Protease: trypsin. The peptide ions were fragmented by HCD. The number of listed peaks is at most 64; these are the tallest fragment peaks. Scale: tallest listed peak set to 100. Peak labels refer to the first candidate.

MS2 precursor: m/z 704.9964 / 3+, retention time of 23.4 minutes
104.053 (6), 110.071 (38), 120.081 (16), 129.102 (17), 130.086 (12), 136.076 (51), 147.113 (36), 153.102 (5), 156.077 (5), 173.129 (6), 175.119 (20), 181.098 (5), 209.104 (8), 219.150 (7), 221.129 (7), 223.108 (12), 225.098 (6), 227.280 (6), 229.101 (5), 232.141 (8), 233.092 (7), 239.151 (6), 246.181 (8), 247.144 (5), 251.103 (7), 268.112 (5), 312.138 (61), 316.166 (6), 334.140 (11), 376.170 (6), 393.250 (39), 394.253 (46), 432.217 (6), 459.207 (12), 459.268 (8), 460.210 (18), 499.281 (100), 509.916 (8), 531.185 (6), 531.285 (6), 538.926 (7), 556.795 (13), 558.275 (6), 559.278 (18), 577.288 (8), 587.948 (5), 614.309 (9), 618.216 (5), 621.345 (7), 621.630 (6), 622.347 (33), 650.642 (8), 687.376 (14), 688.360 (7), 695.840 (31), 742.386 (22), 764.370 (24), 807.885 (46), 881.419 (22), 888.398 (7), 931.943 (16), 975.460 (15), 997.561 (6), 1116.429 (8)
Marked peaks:
  110.071 immonium H
  120.081 immonium F
  136.076 immonium Y
  175.119 y1
  223.108 a2
  225.098 int SH
  233.092 b2-H2O
  251.103 b2
  334.140 b3-H2O
  459.268 y4
  499.281 y9^2
  531.185 int HYDD
  556.795 y10^2
  587.948 y15^3
  614.309 y11^2
  621.630 y16^3
  650.642 y17^3
  695.840 y12^2
  742.386 y7
  764.370 y13^2
  807.885 y14^2
  881.419 y15^2
  931.943 y16^2
  975.460 y17^2
  997.561 y9
  1116.429 b9
Putative peptide: YSTFSHYDDVRPGEVGQR
How sure: firm
Next best: none close
Theoretical neutral mass: 2111.9661 Da
Explained intensity: 52%
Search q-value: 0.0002
Neutral mass: 2111.967 Da